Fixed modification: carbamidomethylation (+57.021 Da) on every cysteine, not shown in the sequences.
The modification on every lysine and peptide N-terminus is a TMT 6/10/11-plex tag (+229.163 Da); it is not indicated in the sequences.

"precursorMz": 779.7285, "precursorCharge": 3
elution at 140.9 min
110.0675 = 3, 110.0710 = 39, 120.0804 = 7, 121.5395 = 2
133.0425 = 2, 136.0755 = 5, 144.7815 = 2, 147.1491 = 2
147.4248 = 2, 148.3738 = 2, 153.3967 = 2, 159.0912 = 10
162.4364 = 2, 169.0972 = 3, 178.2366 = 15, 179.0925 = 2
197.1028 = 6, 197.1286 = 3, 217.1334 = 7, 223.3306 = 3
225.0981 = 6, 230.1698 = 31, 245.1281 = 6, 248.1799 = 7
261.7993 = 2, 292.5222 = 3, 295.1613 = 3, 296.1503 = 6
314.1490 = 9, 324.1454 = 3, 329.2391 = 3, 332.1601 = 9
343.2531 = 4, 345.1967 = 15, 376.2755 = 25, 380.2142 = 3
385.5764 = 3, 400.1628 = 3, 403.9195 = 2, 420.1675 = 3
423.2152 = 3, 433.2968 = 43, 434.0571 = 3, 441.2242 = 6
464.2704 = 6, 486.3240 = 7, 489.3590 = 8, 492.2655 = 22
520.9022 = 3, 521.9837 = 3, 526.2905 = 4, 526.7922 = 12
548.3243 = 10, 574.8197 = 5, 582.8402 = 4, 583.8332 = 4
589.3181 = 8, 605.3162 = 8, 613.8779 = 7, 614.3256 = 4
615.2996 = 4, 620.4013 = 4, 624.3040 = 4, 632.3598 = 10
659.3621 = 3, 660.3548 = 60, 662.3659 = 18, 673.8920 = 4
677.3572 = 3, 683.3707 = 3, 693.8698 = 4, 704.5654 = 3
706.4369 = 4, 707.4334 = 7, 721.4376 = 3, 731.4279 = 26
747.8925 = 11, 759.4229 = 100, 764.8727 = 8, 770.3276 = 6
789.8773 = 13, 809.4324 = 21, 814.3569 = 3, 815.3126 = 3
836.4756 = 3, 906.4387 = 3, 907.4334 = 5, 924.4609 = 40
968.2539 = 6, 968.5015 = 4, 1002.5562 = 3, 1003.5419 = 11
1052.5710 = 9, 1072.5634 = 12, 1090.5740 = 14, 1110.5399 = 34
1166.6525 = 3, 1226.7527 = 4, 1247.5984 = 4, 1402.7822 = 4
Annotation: y(1) = 376.2755, y(2) = 433.2968, y(3) = 548.3243, y(4) = 662.3659, y(5) = 809.4324, y(6) = 924.4609, y(7) = 1110.5399, y(8) = 1247.5984, y(8)++ = 624.3040, y(11)++ = 789.8773, b(1) = 345.1967, b(2) = 492.2655, b(3) = 589.3181, b(4) = 660.3548, b(5) = 759.4229, b(7) = 1003.5419, b(8) = 1090.5740, b(9)++ = 614.3256, b(11)++ = 764.8727, y(6)-NH3 = 907.4334, y(8)-H2O++ = 615.2996, b(8)-H2O = 1072.5634, b(9)-H2O++ = 605.3162, a(2) = 464.2704, a(4) = 632.3598, a(5) = 731.4279, PA internal = 169.0972, SH-CO internal = 197.1028, VP internal = 197.1286, FP-CO internal = 217.1334, SH internal = 225.0981, FP internal = 245.1281, HW-CO internal = 296.1503, PFS-H2O internal = 314.1490, HW internal = 324.1454, PFS internal = 332.1601, PFSHWD internal = 770.3276, immonium H = 110.0710, immonium F = 120.0804, immonium W = 159.0912, cleaved tag = 230.1698
Call: DFPAVPFSHWDFNDGK (99%)
Mods: only the fixed ones; Molecular formula: C105[13C]8H155N23[15N]2O29; Explained intensity: 74%; Backbone bonds with an ion: 14 of 15; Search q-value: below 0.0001; Measured neutral mass: 2336.164 Da

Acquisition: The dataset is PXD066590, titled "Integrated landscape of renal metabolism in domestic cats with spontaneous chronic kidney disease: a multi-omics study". The sample was obtained from Felis catus. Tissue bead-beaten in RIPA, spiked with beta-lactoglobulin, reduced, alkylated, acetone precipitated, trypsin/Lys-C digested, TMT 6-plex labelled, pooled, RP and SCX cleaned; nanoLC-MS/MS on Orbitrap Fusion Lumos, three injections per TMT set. Sample details: material: kidney medulla. The protease used was trypsin. The mass spectrometer used for acquisition was Orbitrap Fusion Lumos.